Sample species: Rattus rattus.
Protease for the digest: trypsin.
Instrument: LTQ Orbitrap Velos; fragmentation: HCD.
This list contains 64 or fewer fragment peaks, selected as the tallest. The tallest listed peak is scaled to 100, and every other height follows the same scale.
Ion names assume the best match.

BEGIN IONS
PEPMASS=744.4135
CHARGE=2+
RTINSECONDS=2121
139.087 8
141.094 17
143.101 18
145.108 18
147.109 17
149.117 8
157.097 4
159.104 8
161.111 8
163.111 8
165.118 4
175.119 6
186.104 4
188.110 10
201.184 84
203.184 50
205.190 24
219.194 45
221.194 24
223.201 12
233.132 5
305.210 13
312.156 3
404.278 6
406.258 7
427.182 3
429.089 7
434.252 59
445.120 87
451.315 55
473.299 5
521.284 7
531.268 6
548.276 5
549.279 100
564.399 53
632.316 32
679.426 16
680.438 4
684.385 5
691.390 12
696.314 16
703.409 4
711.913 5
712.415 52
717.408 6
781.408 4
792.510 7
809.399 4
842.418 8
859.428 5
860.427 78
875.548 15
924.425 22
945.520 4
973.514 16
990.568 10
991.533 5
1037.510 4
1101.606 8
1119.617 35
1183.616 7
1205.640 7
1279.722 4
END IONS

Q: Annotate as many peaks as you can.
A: 451.315 is y1 +K[+304.2054] | 564.399 is y2 +I | 679.426 is y3 +D | 792.510 is y4 +I | 434.252 is b1 +[+304.2054]-E | 549.279 is b2 +D | 696.314 is b3 +M[+15.9949] | 809.399 is b4 +I | 924.425 is b5 +D | 1037.510 is b6 +I | 875.548 is y5-CH4SO | 990.568 is y6-CH4SO | 531.268 is b2-H2O | 632.316 is b3-CH4SO | 860.427 is b5-CH4SO | 973.514 is b6-CH4SO | 406.258 is a1 | 521.284 is a2 | 781.408 is a4 | 712.415 is precursor-CH4SO^2+ | 305.210 is whole tag | 680.438 is y3 13C

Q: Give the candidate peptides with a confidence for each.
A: [+304.2054]-EDM[+15.9949]IDIK[+304.2054] (confidence 99%)

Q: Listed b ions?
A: b1, b2, b3, b4, b5 and b6.

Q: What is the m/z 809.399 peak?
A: The identity of the m/z 809.399 peak is b4: the first 4 residues (EDMI), charge 1+.

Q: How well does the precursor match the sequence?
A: Compared with the calculated m/z (744.4154), the error amounts to -2.6 ppm.

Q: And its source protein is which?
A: Ras-related protein Rab-6A (Rab6a, Q9WVB1, Rattus norvegicus), residues 186 to 192 (shared; other genes: 1).